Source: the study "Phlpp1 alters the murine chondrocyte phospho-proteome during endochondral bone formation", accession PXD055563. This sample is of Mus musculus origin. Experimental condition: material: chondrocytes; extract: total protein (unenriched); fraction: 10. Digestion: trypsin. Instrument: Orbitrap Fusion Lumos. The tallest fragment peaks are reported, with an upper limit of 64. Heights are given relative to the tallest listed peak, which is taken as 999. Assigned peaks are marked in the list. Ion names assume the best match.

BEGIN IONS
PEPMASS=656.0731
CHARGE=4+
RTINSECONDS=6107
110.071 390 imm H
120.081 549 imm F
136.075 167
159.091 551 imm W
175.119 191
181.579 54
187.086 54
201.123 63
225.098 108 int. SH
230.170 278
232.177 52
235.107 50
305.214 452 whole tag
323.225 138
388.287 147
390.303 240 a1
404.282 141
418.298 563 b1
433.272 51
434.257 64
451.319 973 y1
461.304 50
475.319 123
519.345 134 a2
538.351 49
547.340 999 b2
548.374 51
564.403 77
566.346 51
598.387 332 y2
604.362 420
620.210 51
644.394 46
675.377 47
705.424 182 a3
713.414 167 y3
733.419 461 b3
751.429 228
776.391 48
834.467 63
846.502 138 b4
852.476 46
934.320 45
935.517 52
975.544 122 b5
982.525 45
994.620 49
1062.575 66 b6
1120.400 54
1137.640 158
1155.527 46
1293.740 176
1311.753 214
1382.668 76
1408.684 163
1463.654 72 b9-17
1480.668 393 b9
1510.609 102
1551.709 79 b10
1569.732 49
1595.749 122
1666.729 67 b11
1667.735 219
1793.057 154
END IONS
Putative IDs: {"[TMTpro]-IEWLESHQDADIEDFK[TMTpro], carrying a calcium ion in place of two protons (+37.947 Da) at an undetermined site": "fairly high, 90%"}
Protein: Endoplasmic reticulum chaperone BiP (Hspa5, P20029); Protein positions: 603-618